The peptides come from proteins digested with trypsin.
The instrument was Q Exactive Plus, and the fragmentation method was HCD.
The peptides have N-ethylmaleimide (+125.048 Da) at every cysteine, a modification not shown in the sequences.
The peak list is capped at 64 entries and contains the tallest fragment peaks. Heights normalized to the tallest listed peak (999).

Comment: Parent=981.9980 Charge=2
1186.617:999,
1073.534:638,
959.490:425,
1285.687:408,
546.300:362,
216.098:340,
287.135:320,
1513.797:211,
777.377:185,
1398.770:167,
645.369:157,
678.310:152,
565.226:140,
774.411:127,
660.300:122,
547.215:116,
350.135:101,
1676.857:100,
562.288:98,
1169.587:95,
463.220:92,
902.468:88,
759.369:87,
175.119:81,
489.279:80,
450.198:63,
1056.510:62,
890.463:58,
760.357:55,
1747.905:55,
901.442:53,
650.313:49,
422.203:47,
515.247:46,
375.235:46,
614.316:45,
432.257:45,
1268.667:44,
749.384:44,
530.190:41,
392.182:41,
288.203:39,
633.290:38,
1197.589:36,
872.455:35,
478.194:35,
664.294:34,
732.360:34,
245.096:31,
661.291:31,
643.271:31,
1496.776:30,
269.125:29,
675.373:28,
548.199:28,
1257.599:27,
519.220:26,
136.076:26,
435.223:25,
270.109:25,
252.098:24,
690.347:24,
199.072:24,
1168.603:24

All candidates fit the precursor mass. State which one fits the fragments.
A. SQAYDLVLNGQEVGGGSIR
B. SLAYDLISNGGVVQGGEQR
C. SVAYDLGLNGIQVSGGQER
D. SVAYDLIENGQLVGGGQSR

Answer: A, SQAYDLVLNGQEVGGGSIR. Matched b and y ions: 24 for A, 3 for B, 3 for C and 1 for D.

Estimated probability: 0.99
Ions assigned: 136.08 Y immonium; 175.12 y(1); 199.07 b(2)-NH3; 216.10 b(2); 269.13 b(3)-H2O; 270.11 b(3)-NH3; 287.14 b(3); 288.20 y(2); 350.14 int. AYD; 375.24 y(3); 392.18 int. YDL; 422.20 a(4); 432.26 y(4); 450.20 b(4); 463.22 int. AYDL; 478.19 int. QAYD; 489.28 y(5); 546.30 y(6); 547.22 b(5)-H2O; 548.20 b(5)-NH3; 565.23 b(5); 645.37 y(7); 650.31 a(6); 660.30 b(6)-H2O; 678.31 b(6); 749.38 a(7); 759.37 b(7)-H2O; 760.36 b(7)-NH3; 774.41 y(8); 777.38 b(7); 872.46 b(8)-H2O; 890.46 b(8); 902.47 y(9); 959.49 y(10); 1056.51 y(11)-NH3; 1073.53 y(11); 1168.60 y(12)-H2O; 1169.59 y(12)-NH3; 1186.62 y(12); 1268.67 y(13)-NH3; 1285.69 y(13); 1398.77 y(14); 1496.78 y(15)-NH3; 1513.80 y(15); 1676.86 y(16); 1747.91 y(17)